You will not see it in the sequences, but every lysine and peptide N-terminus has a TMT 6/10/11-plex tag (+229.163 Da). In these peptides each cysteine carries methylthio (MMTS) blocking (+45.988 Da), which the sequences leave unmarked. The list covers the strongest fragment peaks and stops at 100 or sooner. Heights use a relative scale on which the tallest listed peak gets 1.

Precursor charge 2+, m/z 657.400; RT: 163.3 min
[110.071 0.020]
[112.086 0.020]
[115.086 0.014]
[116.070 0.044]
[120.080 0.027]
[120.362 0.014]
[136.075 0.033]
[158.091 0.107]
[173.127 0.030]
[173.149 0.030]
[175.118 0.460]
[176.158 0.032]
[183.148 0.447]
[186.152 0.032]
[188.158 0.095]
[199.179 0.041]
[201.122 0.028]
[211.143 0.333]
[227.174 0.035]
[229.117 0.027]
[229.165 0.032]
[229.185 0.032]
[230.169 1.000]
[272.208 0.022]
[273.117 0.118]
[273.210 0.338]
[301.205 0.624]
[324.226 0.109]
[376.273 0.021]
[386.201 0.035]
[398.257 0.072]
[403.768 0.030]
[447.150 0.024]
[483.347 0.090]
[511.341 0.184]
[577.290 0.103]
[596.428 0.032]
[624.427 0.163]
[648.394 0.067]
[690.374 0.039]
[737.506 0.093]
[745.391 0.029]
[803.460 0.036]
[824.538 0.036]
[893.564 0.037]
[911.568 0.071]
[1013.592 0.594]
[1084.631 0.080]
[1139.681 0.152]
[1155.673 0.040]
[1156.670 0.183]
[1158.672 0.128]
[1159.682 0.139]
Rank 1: APILLSSLDR, almost certain
Formula: C56[13C]4H105N14[15N]O17; Calculated monoisotopic mass: 1312.7917 Da; Cleavages seen: 8 of 9; From protein: Prostaglandin F2 receptor negative regulator (Ptgfrn, Q62786); Species: Rattus norvegicus; Precursor neutral mass: 1312.785 Da
Fragment matches: 112.086 = immonium R-NH3, 158.091 = y1-NH3, 173.127 = int LS-CO, 175.118 = y1, 183.148 = int PI-CO, 199.179 = int IL-CO, 201.122 = int LS, 211.143 = int PI, 227.174 = int IL, 229.117 = int LD, 230.169 = intact tag, 273.117 = y2-NH3, 273.210 = a1, 301.205 = b1, 324.226 = int PIL, 386.201 = y3-NH3, 398.257 = b2, 483.347 = a3, 511.341 = b3, 577.290 = y5, 596.428 = a4, 624.427 = b4, 648.394 = prec-H2O^2+, 690.374 = y6, 737.506 = b5, 803.460 = y7, 824.538 = b6, 893.564 = b7-H2O, 911.568 = b7, 1013.592 = y9, 1139.681 = b9

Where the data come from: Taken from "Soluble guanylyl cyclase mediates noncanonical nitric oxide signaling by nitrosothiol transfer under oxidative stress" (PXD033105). Organisms in this study: Mus musculus and Rattus norvegicus. The digestion used trypsin. Instrument = Q Exactive HF.